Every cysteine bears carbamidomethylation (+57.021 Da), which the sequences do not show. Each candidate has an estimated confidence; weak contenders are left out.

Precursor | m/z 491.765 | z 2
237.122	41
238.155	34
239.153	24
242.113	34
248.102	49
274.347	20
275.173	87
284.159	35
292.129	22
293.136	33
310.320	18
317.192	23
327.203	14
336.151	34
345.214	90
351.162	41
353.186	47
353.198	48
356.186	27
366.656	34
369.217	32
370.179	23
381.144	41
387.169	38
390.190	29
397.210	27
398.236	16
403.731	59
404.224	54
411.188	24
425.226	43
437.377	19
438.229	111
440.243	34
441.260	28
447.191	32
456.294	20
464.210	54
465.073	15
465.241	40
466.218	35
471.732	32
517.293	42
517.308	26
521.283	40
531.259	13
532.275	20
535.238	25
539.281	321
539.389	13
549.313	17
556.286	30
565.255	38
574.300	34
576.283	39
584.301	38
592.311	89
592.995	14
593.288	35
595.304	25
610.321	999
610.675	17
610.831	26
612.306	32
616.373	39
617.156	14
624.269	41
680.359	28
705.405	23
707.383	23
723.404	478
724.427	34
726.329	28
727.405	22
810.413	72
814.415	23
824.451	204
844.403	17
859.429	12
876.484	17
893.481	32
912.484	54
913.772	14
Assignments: 275.173 is y2 +QK; 438.229 is y3 +Y; 539.281 is y4 +T; 610.321 is y5 +A; 723.404 is y6 +I; 824.451 is y7 +T; 592.311 is y5-H2O; 593.288 is y5-NH3; 705.405 is y6-H2O; 353.198 is y6-H2O++; 403.731 is y7-H2O++; 404.224 is y7-NH3++; 893.481 is y8-H2O; 242.113 is b3-H2O; 292.129 is YQ internal
Peptide: ASTIATYQK (99%)
PTMs: none; Calculated monoisotopic mass: 981.5131 Da; Explained intensity: 56%; Backbone bonds with an ion: 6 of 8; Protein's organism: Flavobacterium johnsoniae

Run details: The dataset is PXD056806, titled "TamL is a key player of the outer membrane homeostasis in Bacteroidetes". The biological source of the sample is Flavobacterium johnsoniae. The sample: medium: CYE medium. Digestion was done with trypsin. Tandem mass spectra were obtained on timsTOF Pro.